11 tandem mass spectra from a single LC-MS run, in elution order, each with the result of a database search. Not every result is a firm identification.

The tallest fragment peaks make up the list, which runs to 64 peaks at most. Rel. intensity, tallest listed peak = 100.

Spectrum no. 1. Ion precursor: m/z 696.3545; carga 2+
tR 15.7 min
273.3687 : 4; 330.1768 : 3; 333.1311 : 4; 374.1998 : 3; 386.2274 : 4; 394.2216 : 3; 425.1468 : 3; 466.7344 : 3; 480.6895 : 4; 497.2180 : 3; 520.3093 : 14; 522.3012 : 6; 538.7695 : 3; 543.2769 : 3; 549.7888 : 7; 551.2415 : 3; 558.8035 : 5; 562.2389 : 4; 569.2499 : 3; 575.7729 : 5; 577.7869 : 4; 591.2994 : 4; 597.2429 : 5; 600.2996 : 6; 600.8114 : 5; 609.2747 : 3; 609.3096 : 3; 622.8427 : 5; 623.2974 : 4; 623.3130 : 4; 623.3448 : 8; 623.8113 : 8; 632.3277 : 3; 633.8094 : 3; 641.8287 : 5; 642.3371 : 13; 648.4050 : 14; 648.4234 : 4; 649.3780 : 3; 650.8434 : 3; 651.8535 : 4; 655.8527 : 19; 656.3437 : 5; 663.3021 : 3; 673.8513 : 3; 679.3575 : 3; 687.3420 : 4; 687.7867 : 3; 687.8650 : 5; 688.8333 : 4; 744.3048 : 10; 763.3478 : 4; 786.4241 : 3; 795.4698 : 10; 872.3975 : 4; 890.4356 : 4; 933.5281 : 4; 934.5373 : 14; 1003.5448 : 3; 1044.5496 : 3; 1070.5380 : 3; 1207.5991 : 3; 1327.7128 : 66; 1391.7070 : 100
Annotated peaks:
520.31 y(4)
569.25 a(5)
597.24 b(5)
622.84 y(10)^2+
623.31 b(10)^2+
648.41 y(5)
687.34 prec-H2O^2+
744.30 b(6)
795.47 y(6)
872.40 b(7)
1391.71 prec
Proposed peptide: M(ox)PSQHFKPYLK, probability 90%
Cleavages seen: 5 of 10; Protein: Ectonucleotide pyrophosphatase/phosphodiesterase 2 (LOC116055694, A0A8C9XMB3)

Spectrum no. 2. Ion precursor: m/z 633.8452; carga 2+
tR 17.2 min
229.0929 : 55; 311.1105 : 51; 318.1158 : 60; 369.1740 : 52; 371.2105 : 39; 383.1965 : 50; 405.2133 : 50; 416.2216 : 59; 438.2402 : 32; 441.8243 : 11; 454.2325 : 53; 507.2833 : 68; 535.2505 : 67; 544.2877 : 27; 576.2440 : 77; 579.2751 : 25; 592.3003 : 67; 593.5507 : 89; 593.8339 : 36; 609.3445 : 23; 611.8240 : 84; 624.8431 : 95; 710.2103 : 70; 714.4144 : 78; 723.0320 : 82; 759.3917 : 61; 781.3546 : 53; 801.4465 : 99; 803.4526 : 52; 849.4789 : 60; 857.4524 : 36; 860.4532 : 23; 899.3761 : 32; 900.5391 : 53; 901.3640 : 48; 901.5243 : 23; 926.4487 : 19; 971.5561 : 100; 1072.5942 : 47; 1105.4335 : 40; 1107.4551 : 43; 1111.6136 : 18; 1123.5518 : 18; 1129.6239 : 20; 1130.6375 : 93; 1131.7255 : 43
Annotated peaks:
535.25 b(6)-H2O
624.84 prec-H2O^2+
714.41 y(6)
781.35 b(8)
801.45 y(7)
900.54 y(8)
971.56 y(9)
1072.59 y(10)
1111.61 y(11)-H2O
1129.62 y(11)
Proposed peptide: HGTAVSNNIVVR, probability 99%
Cleavages seen: 7 of 11; Protein: Neuronal cell adhesion molecule-like (LOC116038769, A0A8D0D970)

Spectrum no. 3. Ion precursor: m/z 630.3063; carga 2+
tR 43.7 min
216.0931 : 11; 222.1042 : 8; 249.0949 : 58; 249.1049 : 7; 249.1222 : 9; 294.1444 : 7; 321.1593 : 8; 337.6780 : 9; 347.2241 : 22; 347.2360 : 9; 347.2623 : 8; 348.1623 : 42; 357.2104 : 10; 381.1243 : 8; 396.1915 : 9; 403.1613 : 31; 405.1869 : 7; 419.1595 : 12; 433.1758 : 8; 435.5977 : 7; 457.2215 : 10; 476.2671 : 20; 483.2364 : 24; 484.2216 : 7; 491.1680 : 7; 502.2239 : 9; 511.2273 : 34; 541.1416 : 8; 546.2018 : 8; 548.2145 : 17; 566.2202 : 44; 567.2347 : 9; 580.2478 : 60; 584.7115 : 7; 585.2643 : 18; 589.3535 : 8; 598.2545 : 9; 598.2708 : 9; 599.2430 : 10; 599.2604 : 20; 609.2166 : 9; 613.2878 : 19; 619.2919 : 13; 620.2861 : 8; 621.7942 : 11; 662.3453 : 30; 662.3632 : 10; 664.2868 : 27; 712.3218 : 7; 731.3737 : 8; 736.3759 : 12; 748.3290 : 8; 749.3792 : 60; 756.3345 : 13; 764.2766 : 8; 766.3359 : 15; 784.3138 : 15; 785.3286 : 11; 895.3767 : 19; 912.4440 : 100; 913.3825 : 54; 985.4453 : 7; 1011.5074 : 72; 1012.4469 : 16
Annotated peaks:
249.09 b(2)
347.22 y(3)
348.16 b(3)
403.16 SWE internal
476.27 y(4)
502.22 SWEV internal
511.23 b(4)
566.22 YSWE internal
580.25 b(5)-H2O
598.25 b(5)
621.79 prec-NH3^2+
662.35 y(5)
731.37 y(6)-H2O
749.38 y(6)
766.34 b(6)-H2O
895.38 b(7)-H2O
912.44 y(7)
913.38 b(7)
1011.51 y(8)
1012.45 b(8)
Proposed peptide: (pyro)-QHVYSWEVTK, probability 99%
Cleavages seen: 7 of 9

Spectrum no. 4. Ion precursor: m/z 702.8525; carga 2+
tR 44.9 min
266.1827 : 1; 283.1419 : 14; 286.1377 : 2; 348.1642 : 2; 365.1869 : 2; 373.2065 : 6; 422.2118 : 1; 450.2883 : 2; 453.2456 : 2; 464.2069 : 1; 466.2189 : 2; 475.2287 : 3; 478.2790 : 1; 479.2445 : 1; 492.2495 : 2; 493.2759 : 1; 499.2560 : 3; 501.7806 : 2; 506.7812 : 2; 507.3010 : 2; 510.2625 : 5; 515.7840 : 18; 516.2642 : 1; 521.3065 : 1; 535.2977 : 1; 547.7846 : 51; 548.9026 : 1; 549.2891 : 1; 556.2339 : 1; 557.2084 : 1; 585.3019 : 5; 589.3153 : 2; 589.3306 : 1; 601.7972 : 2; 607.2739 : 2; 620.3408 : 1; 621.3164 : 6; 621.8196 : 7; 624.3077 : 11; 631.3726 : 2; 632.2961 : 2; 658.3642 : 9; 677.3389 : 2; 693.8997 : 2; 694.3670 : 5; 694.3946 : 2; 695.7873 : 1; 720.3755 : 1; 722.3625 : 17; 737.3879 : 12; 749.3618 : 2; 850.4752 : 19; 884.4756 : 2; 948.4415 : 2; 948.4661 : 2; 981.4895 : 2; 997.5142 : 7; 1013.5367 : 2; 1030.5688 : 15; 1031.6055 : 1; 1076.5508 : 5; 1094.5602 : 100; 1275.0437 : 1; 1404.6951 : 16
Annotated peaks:
283.14 a(2)
373.21 y(3)
492.25 y(4)-H2O
499.26 y(8)^2+
510.26 y(4)
515.78 y(9)-CH4SO^2+
547.78 y(9)^2+
585.30 PM(ox)LLN internal
589.32 y(10)-CH4SO^2+
607.27 y(5)-NH3
621.32 y(10)^2+
621.82 y(10)^2+ isotope
624.31 y(5)
722.36 PM(ox)LLNH internal
737.39 y(6)
850.48 y(7)
997.51 y(8)
1030.57 y(9)-CH4SO
1076.55 y(9)-H2O
1094.56 y(9)
1404.70 prec
Proposed peptide: YFPM(ox)LLNHPEK, probability 99%
Cleavages seen: 8 of 10

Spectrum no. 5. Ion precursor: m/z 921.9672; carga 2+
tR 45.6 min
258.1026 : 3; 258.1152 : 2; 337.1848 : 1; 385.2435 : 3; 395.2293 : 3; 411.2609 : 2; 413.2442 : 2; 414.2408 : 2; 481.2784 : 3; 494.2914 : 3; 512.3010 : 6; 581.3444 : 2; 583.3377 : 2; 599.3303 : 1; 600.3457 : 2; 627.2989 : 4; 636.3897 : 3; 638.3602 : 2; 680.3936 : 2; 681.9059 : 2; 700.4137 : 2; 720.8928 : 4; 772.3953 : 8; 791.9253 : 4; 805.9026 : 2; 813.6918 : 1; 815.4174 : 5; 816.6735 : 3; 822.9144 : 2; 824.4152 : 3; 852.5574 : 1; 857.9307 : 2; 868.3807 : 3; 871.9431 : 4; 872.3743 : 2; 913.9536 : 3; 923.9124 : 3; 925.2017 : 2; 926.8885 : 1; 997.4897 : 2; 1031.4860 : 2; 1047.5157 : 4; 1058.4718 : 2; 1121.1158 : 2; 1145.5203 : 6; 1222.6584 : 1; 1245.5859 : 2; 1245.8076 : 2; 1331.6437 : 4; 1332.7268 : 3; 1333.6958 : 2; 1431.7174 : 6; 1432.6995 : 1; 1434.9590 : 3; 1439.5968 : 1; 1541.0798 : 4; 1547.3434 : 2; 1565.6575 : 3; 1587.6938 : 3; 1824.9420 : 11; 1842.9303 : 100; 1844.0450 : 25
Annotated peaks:
385.24 a(4)
395.23 b(4)-H2O
413.24 b(4)
494.29 b(5)-H2O
512.30 b(5)
599.33 b(6)
680.39 b(7)-H2O
772.40 y(14)^2+
815.42 y(7)
822.91 y(15)^2+
1031.49 y(9)
1145.52 y(10)
1331.64 y(12)
1842.93 prec
Proposed peptide: TPTIVSVNESNGNFHVK, probability 90%
Cleavages seen: 8 of 16

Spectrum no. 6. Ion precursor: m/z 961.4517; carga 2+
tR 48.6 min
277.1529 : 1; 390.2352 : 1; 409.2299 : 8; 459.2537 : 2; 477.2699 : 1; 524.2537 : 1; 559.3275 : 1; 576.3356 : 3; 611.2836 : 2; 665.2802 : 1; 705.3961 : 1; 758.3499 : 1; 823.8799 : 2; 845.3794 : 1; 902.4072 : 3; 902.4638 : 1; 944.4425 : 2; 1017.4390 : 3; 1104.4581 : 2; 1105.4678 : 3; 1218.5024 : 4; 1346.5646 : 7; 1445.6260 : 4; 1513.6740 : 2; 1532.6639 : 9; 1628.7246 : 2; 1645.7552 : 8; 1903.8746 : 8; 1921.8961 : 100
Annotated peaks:
277.15 b(2)
390.24 b(3)
409.23 y(3)
459.25 b(4)-H2O
477.27 b(4)
524.25 y(4)
576.34 b(5)
611.28 y(5)
665.28 y(12)-NH3^2+
758.35 y(6)
845.38 y(7)
902.41 y(8)
1017.44 y(9)
1104.46 y(10)
1105.47 y(10) isotope
1218.50 y(11)
1346.56 y(12)
1445.63 y(13)
1513.67 b(14)
1532.66 y(14)
1628.72 y(15)-NH3
1645.76 y(15)
1921.90 prec
Proposed peptide: YLLSVQNSDGSFSDPHR, probability 99%
Cleavages seen: 13 of 16; Protein: Complement C4B (Chido/Rodgers blood group) (c4b, A0A8D0CMF4)

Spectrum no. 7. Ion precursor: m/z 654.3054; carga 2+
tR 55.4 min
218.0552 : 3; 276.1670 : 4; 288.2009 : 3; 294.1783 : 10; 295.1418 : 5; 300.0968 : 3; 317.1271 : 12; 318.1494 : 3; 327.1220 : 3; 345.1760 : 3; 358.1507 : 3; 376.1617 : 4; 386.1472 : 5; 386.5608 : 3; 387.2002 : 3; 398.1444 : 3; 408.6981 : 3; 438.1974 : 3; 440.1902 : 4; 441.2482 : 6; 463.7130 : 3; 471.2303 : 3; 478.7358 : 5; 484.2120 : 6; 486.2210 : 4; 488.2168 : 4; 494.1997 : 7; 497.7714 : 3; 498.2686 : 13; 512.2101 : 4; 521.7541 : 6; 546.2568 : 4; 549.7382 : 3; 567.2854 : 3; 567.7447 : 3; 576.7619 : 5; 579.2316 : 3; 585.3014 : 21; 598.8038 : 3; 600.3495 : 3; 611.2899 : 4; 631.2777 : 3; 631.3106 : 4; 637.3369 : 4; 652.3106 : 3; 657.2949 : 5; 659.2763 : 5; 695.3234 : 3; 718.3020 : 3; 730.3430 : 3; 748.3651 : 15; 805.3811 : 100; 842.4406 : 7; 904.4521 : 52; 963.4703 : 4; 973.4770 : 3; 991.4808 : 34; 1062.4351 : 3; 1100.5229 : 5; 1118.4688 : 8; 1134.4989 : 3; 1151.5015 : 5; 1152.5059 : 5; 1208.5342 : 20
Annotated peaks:
276.17 y(2)-H2O
294.18 y(2)
295.14 FF internal
317.13 b(3)
386.15 b(4)-H2O
441.25 y(3)
498.27 y(4)
567.29 y(5)-H2O
567.74 y(10)-NH3^2+
585.30 y(5)
730.34 y(6)-H2O
748.37 y(6)
805.38 y(7)
904.45 y(8)
973.48 y(9)-H2O
991.48 y(9)
1134.50 y(10)-NH3
1151.50 y(10)
1152.51 y(10) isotope
1208.53 y(11)
Proposed peptide: VGC(cam)SVGYSGFFK, probability 99%
Cleavages seen: 10 of 11; Protein: Complement factor H (A0A8C9YDB2)

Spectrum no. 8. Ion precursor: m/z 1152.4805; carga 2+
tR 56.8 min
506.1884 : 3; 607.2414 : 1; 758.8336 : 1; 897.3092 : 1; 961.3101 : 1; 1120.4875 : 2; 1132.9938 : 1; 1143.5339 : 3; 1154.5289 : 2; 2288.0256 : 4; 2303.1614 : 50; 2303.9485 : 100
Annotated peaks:
506.19 b(5)
607.24 b(6)
1120.49 prec-CH4SO^2+
2303.95 prec
Proposed peptide: M(ox)GSDVTMQC(cam)GSLDNDASVSWK, probability 60%; else anything else, probability 40%

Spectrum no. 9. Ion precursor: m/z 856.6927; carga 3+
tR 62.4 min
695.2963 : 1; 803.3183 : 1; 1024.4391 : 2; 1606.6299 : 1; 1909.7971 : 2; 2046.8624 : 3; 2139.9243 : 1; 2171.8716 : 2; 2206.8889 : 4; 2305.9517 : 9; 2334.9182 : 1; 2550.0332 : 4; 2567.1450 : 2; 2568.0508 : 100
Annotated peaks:
695.30 b(11)^2+
1606.63 b(13)
1909.80 y(16)
2046.86 y(17)
2171.87 b(18)
2206.89 y(18)
2305.95 y(19)
2334.92 b(19)
2568.05 prec
Proposed peptide: FDVC(cam)HEDKPNFGC(cam)FSMEAYSK, probability 90%
Cleavages seen: 8 of 20

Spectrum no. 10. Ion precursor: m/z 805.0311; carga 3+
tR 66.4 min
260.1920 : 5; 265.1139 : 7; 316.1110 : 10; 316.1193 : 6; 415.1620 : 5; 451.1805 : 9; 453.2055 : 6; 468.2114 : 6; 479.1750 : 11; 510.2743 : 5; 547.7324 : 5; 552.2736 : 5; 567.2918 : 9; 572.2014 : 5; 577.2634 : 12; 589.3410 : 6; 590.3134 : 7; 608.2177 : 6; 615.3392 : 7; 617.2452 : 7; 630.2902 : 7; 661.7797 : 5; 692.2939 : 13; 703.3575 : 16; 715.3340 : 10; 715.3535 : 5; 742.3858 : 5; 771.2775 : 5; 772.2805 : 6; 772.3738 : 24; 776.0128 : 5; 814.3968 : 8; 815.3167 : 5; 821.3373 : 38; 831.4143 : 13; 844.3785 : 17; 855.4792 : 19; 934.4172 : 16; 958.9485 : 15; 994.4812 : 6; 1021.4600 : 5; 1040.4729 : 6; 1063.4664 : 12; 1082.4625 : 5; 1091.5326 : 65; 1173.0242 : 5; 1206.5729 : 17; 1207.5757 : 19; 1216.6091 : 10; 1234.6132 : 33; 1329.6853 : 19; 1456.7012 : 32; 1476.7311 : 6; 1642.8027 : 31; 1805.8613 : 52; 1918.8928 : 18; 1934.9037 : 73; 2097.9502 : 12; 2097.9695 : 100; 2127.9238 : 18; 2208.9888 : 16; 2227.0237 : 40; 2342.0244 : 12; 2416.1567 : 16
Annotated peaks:
260.19 y(2)
316.11 b(3)
451.18 a(4)
453.21 SHID internal
479.18 b(4)
547.73 b(9)^2+
608.22 b(5)
661.78 b(11)^2+
703.36 y(6)
771.28 b(6)
772.37 y(13)^2+
814.40 y(7)-NH3
831.41 y(7)
958.95 y(16)-H2O^2+
994.48 y(8)
1040.47 y(17)-H2O^2+
1091.53 y(9)
1206.57 y(10)
1207.58 y(10) isotope
1456.70 y(12)
1642.80 y(14)
1805.86 y(15)
1934.90 y(16)
2097.97 y(17)
2208.99 y(18)-H2O
2227.02 y(18)
2342.02 y(19)
Proposed peptide: ADEYEYVSHIDPYQNDVDIK, probability 99%
Cleavages seen: 15 of 19

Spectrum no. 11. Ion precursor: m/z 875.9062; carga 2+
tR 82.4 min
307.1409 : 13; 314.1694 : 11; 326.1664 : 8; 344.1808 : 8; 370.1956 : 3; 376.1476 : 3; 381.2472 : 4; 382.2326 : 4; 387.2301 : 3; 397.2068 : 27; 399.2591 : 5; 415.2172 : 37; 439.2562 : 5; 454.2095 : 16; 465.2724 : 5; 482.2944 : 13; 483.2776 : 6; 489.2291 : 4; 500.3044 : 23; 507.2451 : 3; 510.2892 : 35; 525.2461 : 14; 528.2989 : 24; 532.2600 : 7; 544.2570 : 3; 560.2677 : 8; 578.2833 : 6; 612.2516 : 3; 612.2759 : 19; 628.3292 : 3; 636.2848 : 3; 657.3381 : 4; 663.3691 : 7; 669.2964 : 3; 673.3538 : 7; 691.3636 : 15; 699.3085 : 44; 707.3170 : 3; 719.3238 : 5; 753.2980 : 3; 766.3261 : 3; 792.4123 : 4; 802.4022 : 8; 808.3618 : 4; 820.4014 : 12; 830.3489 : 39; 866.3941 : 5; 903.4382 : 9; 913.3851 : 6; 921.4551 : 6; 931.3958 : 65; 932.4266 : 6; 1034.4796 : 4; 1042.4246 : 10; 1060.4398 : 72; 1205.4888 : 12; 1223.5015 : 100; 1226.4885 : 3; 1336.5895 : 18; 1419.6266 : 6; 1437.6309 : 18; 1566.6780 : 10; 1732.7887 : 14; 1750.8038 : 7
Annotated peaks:
307.14 y(2)
314.17 b(3)
326.17 LET-H2O internal
344.18 LET internal
397.21 b(4)-H2O
415.22 b(4)
454.21 y(3)
500.30 a(5)
507.25 ETLY internal
510.29 b(5)-H2O
525.25 y(4)
528.30 b(5)
612.25 y(10)^2+
612.28 y(5)
663.37 a(6)
673.35 b(6)-H2O
691.36 b(6)
699.31 y(6)
719.32 y(12)^2+
792.41 a(7)
802.40 b(7)-H2O
820.40 b(7)
830.35 y(7)
903.44 b(8)-H2O
913.39 y(8)-H2O
921.46 b(8)
931.40 y(8)
1034.48 b(9)-H2O
1042.42 y(9)-H2O
1060.44 y(9)
1205.49 y(10)-H2O
1223.50 y(10)
1336.59 y(11)
1419.63 y(12)-H2O
1437.63 y(12)
1566.68 y(13)
1750.80 prec
Proposed peptide: ALETLYETMSSAFC(cam)K, probability 99%
Cleavages seen: 12 of 14; Protein: VWFA domain-containing protein (A0A8C9XHF1)

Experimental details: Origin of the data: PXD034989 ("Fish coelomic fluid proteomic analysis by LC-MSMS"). The digestion used trypsin. Spectrometer: timsTOF Pro.